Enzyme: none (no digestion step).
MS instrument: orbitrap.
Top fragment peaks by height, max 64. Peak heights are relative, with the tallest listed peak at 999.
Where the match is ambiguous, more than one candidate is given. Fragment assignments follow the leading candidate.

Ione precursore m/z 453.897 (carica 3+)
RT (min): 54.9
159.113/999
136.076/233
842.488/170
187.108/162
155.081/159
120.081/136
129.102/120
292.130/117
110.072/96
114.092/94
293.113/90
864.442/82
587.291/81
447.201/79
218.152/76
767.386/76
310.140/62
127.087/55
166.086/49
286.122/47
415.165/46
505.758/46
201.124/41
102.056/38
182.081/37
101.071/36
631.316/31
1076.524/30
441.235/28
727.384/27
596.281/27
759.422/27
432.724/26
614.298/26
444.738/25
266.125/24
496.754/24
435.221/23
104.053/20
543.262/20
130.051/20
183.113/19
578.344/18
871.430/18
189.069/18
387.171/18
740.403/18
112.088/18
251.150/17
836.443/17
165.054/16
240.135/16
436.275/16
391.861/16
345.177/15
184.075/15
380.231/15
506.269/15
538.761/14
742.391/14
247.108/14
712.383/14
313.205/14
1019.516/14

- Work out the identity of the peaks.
  182.081 y1; 310.140 y2; 447.201 y3; 631.316 y5; 759.422 y6; 444.738 y7^2; 1019.516 y8; 1076.524 y9; 538.761 y9^2; 587.291 y10^2; 391.861 y10^3; 187.108 b2; 292.130 y2-H2O; 293.113 y2-NH3; 543.262 y4-NH3; 614.298 y5-NH3; 742.391 y6-NH3; 871.430 y7-NH3; 159.113 a2; 127.087 internal PG-CO; 155.081 internal PG; 189.069 internal GM; 251.150 internal LH; 266.125 internal HQ; 286.122 internal PGM; 415.165 internal PGME; 101.071 immonium Q; 102.056 immonium E; 104.053 immonium M; 110.072 immonium H; 136.076 immonium Y

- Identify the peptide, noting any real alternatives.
  #1 SVPGMEKALHQY: 0.99